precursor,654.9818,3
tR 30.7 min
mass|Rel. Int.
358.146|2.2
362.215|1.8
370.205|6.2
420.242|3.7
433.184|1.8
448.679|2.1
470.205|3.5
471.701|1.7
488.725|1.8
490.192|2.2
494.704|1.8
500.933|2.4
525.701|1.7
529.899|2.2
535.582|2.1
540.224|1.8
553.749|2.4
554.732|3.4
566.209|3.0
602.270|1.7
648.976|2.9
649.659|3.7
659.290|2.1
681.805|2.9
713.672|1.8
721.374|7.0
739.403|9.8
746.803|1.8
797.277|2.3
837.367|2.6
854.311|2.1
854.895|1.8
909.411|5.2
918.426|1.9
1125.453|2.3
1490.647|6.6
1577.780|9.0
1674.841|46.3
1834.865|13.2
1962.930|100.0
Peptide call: GAC[+57.0215]PHC[+57.0215]NGLGTVHEINVK
Probability: 0.90
Modifications: carbamidomethylation on C3 and carbamidomethylation on C6
Calculated monoisotopic mass: 1961.9200 Da
Intensity explained: 76%
Cleavages seen: 8 of 17
Measured neutral mass: 1961.924 Da
Residues whose order the peaks leave open: G1-A2, H5-N7, L9-T11, H13-E14, I15-K18
Matched peaks: 370.21 y6 2+; 566.21 internal PHC[+57.0215]NG; 648.98 p-H2O 3+; 739.40 y6; 797.28 b7; 854.31 b8; 909.41 y16-NH3 2+; 1125.45 b11; 1490.65 b14; 1577.78 y14; 1674.84 y15; 1834.87 y16; 1962.93 p

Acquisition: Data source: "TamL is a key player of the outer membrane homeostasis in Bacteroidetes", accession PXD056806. Species sampled: Flavobacterium johnsoniae. The sample: medium: CYE medium. enzyme=trypsin. The experiment used timsTOF Pro as its mass spectrometer.